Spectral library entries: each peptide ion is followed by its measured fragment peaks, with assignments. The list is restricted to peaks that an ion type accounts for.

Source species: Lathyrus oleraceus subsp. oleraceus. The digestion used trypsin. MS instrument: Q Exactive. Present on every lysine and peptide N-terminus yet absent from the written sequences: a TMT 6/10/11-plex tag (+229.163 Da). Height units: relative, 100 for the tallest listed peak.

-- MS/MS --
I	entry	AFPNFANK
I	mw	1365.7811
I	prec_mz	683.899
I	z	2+
120.081 | 7% [F immonium]
230.170 | 100% [whole tag]
273.212 | 26% [a1+]
301.207 | 61% [b1+]
359.171 | 9% [internal FPN]
376.275 | 14% [y1+]
420.281 | 23% [a2+]
430.209 | 3% [internal PNFA]
448.276 | 39% [b2+]
490.319 | 17% [y2+]
561.356 | 14% [y3+]
659.371 | 10% [b4+]
708.424 | 14% [y4+]
778.447 | 7% [a5+]
806.438 | 6% [b5+]
822.465 | 4% [y5+]
877.475 | 3% [b6+]
919.519 | 24% [y6+]
1066.590 | 7% [y7+]
ID confidence: 99%

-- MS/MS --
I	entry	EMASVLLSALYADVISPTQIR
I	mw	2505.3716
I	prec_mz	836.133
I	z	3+
136.075 | 16% [Y immonium]
175.119 | 12% [y1+]
230.170 | 16% [whole tag]
309.156 | 6% [internal PTQ-H2O]
327.166 | 5% [internal PTQ]
350.135 | 8% [internal YAD]
490.254 | 7% [b2+]
561.290 | 10% [b3+]
597.334 | 5% [y5-NH3+]
614.361 | 19% [y5+]
630.312 | 18% [b4-H2O+]
648.322 | 37% [b4+]
701.394 | 32% [y6+]
719.395 | 8% [a5+]
729.381 | 33% [b5-H2O+]
747.391 | 100% [b5+]
814.478 | 29% [y7+]
860.475 | 90% [b6+]
913.547 | 19% [y8+]
973.561 | 19% [b7+]
1028.574 | 15% [y9+]
1042.583 | 36% [b8-H2O+]
1060.590 | 12% [b8+]
1099.610 | 12% [y10+]
1113.619 | 12% [b9-H2O+]
1262.675 | 13% [y11+]
ID confidence: 99%

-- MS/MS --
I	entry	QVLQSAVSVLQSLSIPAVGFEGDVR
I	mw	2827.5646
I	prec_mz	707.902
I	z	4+
120.081 | 38% [F immonium]
141.102 | 21% [internal PA-CO]
169.097 | 42% [internal PA]
175.119 | 29% [y1+]
187.108 | 14% [internal VS]
230.170 | 28% [whole tag]
242.149 | 15% [internal LQ]
268.165 | 10% [internal PAV]
274.187 | 100% [y2+]
358.229 | 21% [b1+]
446.237 | 14% [y4+]
457.297 | 57% [b2+]
570.381 | 75% [b3+]
575.276 | 10% [y5+]
698.439 | 53% [b4+]
767.462 | 89% [b5-H2O+]
779.367 | 47% [y7+]
785.469 | 49% [b5+]
838.499 | 64% [b6-H2O+]
856.511 | 62% [b6+]
878.438 | 21% [y8+]
949.478 | 21% [y9+]
955.574 | 23% [b7+]
1024.597 | 41% [b8-H2O+]
1042.608 | 12% [b8+]
1046.526 | 74% [y10+]
ID confidence: 99%